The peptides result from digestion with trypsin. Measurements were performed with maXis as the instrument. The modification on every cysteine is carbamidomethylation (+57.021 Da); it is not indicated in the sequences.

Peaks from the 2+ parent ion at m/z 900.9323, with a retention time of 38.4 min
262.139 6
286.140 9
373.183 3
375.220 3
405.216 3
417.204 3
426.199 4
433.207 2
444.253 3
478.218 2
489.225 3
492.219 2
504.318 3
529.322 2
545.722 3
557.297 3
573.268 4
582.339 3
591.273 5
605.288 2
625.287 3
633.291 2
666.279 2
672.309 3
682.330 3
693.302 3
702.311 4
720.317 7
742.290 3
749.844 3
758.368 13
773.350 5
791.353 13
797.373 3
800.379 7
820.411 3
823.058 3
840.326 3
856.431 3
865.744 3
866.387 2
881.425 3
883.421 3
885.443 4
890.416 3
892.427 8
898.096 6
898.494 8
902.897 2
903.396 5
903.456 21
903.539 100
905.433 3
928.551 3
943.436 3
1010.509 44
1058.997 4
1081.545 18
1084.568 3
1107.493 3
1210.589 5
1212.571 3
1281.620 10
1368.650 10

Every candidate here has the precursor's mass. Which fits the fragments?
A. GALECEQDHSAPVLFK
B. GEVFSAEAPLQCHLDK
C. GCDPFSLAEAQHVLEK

(B)
b and y ion matches: 0 for A, 15 for B and 0 for C.

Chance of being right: 0.99
Annotation:
  1010.509 y8
  1081.545 y9
  758.368 y13(2+)
  791.353 b8
  1281.620 y11
  1368.650 y12
  286.140 b3
  892.427 precursor-NH3(2+)
  800.379 y6
  720.317 b7
  262.139 y2
  773.350 b8-H2O
  591.273 b6
  1210.589 y10
  573.268 b6-H2O
  702.311 b7-H2O
  749.844 y13-NH3(2+)
  672.309 y5
  375.220 y3
  433.207 b4